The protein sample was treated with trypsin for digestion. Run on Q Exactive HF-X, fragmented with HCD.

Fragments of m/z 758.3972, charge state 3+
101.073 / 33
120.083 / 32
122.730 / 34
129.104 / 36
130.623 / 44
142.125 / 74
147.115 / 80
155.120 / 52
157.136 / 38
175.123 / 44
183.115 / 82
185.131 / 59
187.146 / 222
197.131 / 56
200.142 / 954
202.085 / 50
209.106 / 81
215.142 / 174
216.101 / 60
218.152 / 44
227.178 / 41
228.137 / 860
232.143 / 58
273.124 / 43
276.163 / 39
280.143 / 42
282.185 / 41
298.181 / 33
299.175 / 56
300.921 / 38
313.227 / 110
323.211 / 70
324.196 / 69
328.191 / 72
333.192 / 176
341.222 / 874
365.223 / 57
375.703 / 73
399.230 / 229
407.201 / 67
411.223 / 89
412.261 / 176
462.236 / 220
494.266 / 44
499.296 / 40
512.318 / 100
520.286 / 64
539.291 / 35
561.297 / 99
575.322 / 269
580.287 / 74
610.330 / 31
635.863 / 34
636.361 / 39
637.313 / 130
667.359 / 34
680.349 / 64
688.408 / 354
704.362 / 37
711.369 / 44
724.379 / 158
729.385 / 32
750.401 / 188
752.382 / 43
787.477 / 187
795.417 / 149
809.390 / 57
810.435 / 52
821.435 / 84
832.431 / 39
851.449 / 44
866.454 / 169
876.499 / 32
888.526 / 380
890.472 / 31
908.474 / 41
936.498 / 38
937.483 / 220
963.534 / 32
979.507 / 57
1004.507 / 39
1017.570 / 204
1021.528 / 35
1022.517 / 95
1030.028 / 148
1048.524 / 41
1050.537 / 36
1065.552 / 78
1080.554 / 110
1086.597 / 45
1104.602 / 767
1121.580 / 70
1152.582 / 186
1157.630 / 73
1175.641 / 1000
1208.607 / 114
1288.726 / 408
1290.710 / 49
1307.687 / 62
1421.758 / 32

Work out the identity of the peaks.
{"y1": 147.115, "y2": 276.163, "y3": 407.201, "y4": 520.286, "y5": 667.359, "y6": 724.379, "y7": 795.417, "y8": 866.454, "y9": 937.483, "y10": 1065.552, "y11": 1152.582, "b2": 209.106, "b3": 280.143, "b6": 580.287, "b7": 637.313, "b8": 750.401, "b8^2": 375.703, "b9": 821.435, "b9^2": 411.223, "b10": 908.474, "b11": 1022.517, "b12": 1121.580, "b12^2": 561.297, "b13": 1208.607, "b15^2": 704.362, "y1-18": 129.104, "y10-17": 1048.524, "b10-18": 890.472, "b11-18": 1004.507, "parent-18^3": 752.382, "imm. Q": 101.073, "imm. F": 120.083}

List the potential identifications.
AHASNVGIASNVSQAAAGFLMEK, probability 90%
Probable co-eluting peptide: NLLASETVILETGR (2+, m/z 758.43): y1 175.123, b2 228.137, y2 232.143, y3 333.192, b3 341.222, b4 412.261, y4 462.236, b5 499.296, y5 575.322, y6 688.408, b7 729.385, y7 787.477, y8 888.526, y9 1017.570, y10 1104.602, y11 1175.641, y12 1288.726